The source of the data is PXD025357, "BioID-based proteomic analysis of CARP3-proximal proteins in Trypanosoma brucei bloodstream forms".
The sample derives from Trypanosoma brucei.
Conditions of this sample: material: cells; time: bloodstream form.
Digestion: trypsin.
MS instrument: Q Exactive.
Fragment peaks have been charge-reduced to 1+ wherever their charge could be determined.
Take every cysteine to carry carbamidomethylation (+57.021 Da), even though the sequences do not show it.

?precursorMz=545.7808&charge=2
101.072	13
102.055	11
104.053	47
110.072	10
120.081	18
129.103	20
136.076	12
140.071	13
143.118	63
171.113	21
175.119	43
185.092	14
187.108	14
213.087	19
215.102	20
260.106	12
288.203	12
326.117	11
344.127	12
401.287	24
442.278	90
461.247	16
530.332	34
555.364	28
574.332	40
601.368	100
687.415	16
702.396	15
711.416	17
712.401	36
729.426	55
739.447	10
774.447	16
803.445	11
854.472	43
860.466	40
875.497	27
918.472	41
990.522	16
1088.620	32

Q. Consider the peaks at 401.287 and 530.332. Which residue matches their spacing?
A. The residue matching the gap of 129.045 is glutamate (E), residue mass 129.043.

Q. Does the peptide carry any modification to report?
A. No, none to report.

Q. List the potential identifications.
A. ETMQAELIR
Reliability: very high
Other candidates: n/a

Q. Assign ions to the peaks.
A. 101.072 imm. Q | 102.055 a(1) | 104.053 imm. M | 175.119 y(1) | 213.087 b(2)-H2O | 260.106 int. MQ | 288.203 y(2) | 344.127 b(3)-H2O | 401.287 y(3) | 530.332 y(4) | 601.368 y(5) | 711.416 y(6)-H2O | 712.401 y(6)-NH3 | 729.426 y(6) | 860.466 y(7)